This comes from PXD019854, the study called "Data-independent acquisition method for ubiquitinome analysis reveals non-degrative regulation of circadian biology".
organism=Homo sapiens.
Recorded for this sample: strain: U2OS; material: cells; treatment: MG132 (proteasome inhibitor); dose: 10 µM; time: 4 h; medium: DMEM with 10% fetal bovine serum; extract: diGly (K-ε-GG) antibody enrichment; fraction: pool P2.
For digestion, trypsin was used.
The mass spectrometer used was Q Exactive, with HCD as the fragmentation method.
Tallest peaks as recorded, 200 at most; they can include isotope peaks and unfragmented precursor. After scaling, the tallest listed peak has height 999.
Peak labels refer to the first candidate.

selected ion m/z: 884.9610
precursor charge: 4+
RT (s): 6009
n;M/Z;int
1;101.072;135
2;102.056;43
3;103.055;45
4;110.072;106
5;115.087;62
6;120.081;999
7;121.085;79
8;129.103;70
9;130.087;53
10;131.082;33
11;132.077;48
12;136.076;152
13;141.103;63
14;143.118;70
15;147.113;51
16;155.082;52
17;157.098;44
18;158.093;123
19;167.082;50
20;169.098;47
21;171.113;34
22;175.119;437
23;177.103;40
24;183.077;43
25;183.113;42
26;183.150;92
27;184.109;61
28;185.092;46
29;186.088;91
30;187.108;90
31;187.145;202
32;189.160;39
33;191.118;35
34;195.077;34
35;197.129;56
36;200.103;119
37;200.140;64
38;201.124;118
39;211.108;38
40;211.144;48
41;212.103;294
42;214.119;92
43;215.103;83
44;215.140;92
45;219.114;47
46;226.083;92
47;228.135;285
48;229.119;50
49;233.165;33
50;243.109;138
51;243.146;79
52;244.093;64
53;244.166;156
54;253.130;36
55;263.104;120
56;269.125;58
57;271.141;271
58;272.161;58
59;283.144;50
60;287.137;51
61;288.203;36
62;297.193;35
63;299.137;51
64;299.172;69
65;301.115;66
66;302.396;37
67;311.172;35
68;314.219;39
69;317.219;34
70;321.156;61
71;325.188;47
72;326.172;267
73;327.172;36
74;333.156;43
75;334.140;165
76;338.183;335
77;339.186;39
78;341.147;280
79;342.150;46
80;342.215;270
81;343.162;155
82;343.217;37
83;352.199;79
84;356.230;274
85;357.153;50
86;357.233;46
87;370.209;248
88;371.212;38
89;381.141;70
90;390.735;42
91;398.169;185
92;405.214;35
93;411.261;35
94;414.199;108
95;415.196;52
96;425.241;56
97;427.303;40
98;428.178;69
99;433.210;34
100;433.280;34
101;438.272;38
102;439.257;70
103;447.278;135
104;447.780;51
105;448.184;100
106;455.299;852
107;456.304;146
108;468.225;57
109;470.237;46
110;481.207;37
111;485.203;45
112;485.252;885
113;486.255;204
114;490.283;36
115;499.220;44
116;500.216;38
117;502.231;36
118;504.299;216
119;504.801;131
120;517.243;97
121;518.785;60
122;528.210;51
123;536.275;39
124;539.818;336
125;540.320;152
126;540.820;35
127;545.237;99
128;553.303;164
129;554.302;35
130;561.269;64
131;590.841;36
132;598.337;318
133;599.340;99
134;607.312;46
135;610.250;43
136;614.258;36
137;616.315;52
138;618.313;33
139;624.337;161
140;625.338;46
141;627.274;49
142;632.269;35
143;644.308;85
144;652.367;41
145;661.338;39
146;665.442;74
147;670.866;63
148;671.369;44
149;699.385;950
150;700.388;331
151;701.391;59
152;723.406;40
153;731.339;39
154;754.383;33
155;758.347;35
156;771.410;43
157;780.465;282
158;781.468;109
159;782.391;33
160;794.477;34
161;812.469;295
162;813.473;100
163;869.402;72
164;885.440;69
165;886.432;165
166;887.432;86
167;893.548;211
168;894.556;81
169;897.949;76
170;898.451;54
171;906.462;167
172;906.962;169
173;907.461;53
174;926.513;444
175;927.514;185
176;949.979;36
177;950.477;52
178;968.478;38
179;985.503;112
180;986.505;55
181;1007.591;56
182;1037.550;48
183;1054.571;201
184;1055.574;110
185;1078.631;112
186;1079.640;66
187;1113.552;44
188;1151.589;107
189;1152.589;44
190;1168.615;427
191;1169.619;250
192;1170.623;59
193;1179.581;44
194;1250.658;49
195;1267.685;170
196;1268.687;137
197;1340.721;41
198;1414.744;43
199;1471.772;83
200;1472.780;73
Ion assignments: 175.119: y1 +R, 338.183: y2 +Y, 485.252: y3 +F, 598.337: y4 +I, 699.385: y5 +T, 812.469: y6 +I, 926.513: y7 +N, 1054.571: y8 +Q, 1168.615: y9 +N, 1267.685: y10 +V, 1414.744: y11 +F, 1471.772: y12 +G, 906.462: y15²⁺ +PNE, 949.979: y16²⁺ +S, 985.503: y17²⁺ +A, 356.230: b2 +LK[+114.0429], 455.299: b3 +V, 665.442: b5 +PL, 780.465: b6 +D, 390.735: b6²⁺, 893.548: b7 +L, 447.278: b7²⁺, 1007.591: b8 +N, 504.299: b8²⁺, 1078.631: b9 +A, 539.818: b9²⁺, 1340.721: b11 +FD, 670.866: b11²⁺, 158.093: y1-NH3, 321.156: y2-NH3, 468.225: y3-NH3, 1037.550: y8-NH3, 518.785: y8-H2O²⁺, 1151.589: y9-NH3, 1250.658: y10-NH3, 897.949: y15-NH3²⁺, 438.272: b3-NH3, 427.303: a3, 157.098: internal SP-CO, 167.082: internal SP-H2O, 183.150: internal PL-CO, 184.109: internal PN-CO, 185.092: internal SP, 186.088: internal NA, 187.108: internal DV-CO, 187.145: internal IT-CO, 191.118: internal AF-CO, 197.129: internal VP, 200.103: internal QA, 200.140: internal LN-CO, 201.124: internal LD-CO, 211.144: internal PL, 212.103: internal PN, 214.119: internal VN, 215.103: internal DV, 215.140: internal IT, 219.114: internal AF, 226.083: internal NE-H2O, 228.135: internal LN, 229.119: internal LD, 243.109: internal NQ, 244.093: internal NE, 263.104: internal FD, 269.125: internal QAS-H2O, 287.137: internal QAS, 299.137: internal SPN, 299.172: internal LNA, 301.115: internal NEG, 314.219: internal K[+114.0429]V-CO, 326.172: internal PLD, 333.156: internal NAF, 334.140: internal AFD, 341.147: internal PNE, 342.215: internal K[+114.0429]V, 343.162: internal DLN, 357.153: internal NQN, 398.169: internal PNEG, 414.199: internal DLNA, 425.241: internal VPLD, 428.178: internal SPNE, 433.210: internal AFDV, 439.257: internal PLDL, 448.184: internal NAFD, 470.237: internal NQNI, 545.237: internal PNEGF, 553.303: internal PLDLN, 624.337: internal PLDLNA, 644.308: internal PNEGFV, 101.072: Q immonium, 102.056: E immonium, 120.081: F immonium, 136.076: Y immonium, 121.085: F immonium+i, 339.186: y2+i, 342.150: internal PNE+i, 343.217: internal K[+114.0429]V+i, 357.233: b2+i, 447.780: b7²⁺+i, 456.304: b3+i, 486.255: y3+i, 504.801: b8²⁺+i, 540.320: b9²⁺+i, 540.820: b9²⁺+2i, 554.302: internal PLDLN+i, 599.340: y4+i, 625.338: internal PLDLNA+i, 671.369: b11²⁺+i, 700.388: y5+i, 701.391: y5+2i, 781.468: b6+i, 813.473: y6+i, 894.556: b7+i, 898.451: y15-NH3²⁺+i, 906.962: y15²⁺+i, 907.461: y15²⁺+2i, 927.514: y7+i, 950.477: y16²⁺+i, 1055.574: y8+i, 1079.640: b9+i, 1152.589: y9-NH3+i, 1169.619: y9+i, 1170.623: y9+2i, 1268.687: y10+i, 1472.780: y12+i
Putative peptide: LK[+114.0429]VPLDLNAFDVQASPNEGFVNQNITIFYR
Certainty: confident, 99%
Mods: a diglycine remnant of ubiquitin on K2 | Monoisotopic mass: 3535.8100 Da | Precursor mass error: +1.4 ppm | Explained intensity: 81% | Protein: Hyaluronidase-2 (HYAL2, Q12891) | Stretches of unproven order: L1-K2, P4-L5, F10-D11, V12-Q13, P16-E18